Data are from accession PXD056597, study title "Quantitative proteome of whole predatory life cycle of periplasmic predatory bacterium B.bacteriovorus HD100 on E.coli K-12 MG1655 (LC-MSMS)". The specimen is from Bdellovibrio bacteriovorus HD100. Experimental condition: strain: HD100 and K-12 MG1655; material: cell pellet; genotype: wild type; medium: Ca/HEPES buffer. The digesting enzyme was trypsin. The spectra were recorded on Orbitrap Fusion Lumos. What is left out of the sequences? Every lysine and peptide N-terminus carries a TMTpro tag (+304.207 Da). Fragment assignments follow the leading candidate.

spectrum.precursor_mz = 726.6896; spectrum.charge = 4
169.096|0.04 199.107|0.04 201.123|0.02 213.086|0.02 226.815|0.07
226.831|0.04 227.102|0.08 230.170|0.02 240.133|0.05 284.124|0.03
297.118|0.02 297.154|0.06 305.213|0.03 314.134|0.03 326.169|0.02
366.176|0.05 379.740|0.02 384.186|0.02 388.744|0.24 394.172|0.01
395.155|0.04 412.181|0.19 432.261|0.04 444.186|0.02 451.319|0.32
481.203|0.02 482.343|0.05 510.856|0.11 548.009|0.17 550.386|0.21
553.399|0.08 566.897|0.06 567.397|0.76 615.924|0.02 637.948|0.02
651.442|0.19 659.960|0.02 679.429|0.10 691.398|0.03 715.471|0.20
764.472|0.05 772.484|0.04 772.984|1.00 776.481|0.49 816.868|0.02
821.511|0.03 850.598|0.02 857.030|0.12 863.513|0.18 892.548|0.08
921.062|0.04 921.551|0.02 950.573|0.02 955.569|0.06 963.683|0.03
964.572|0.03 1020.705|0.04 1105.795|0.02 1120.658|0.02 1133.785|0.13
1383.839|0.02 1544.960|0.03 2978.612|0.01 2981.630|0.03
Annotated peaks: b9++ at 772.98; b5++ at 567.40; y4 at 776.48; y1 at 451.32; y4++ at 388.74; y2 at 550.39; b8++ at 715.47; int. PAQD at 412.18; b7++ at 651.44; y5 at 863.51; b5 at 1133.79; b11++ at 857.03; b4++ at 510.86; y3 at 679.43; b12++ at 892.55; int. PE at 227.10; int. PAQ at 297.15; b14-H2O++ at 955.57; b9-NH3++ at 764.47; b3++ at 482.34; int. PAA at 240.13; int. PA at 169.10; y5++ at 432.26; int. PE-CO at 199.11; b4 at 1020.71; b13++ at 921.06; b3 at 963.68; int. DPA at 284.12; int. SPE at 314.13; cleaved tag at 305.21; b14++ at 964.57; b10++ at 821.51; b9 at 1544.96; int. PAAGS at 384.19; a5 at 1105.80; b2 at 850.60; b6++ at 615.92; int. SL at 201.12; y8 at 1120.66; int. DP at 213.09; y4-H2O++ at 379.74; int. PEV at 326.17
ID: KLLGLPAQDPAAGSLSPEVK
Estimated confidence: 99%
Other contenders: none in contention
Modified residues: only the fixed ones
Molecular formula: C113[13C]21H226N26[15N]6O37
Calculated monoisotopic mass: 2902.7313 Da
Protein match: Component of the Tol biopolymer transport system (Bd2053, Q6MLF8)
Location: 376-395
Measured neutral mass: 2902.729 Da
Order not fixed by the main ion series: K1-L2